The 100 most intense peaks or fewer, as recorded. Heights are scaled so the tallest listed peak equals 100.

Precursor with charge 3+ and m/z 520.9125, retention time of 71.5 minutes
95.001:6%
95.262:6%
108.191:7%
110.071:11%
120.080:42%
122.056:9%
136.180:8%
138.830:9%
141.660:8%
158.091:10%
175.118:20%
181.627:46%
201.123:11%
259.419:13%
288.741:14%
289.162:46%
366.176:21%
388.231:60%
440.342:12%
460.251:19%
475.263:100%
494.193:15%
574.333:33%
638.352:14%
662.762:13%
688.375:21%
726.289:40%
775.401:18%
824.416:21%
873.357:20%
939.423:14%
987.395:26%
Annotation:
175.118  y1 +R
289.162  y3 +GG
388.231  y4 +V
475.263  y5 +S
574.333  y6 +V
688.375  y7 +N
366.176  b3 +DIH
726.289  b6 +MDN
873.357  b7 +F
987.395  b8 +N
158.091  y1-NH3
201.123  a2
110.071  imm H
120.080  imm F
Top candidate: DIHMDNFNVSVGGR
Match confidence: almost certain
Other candidates: -
Modifications: none
Theoretical neutral mass: 1559.7151 Da
Precursor error: +0.4 ppm
Explained intensity: 65%
Bond coverage: 8 of 13

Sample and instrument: Sample from Arabidopsis thaliana. Protease used: trypsin. Instrument used: Orbitrap Fusion. Fragmentation used: HCD.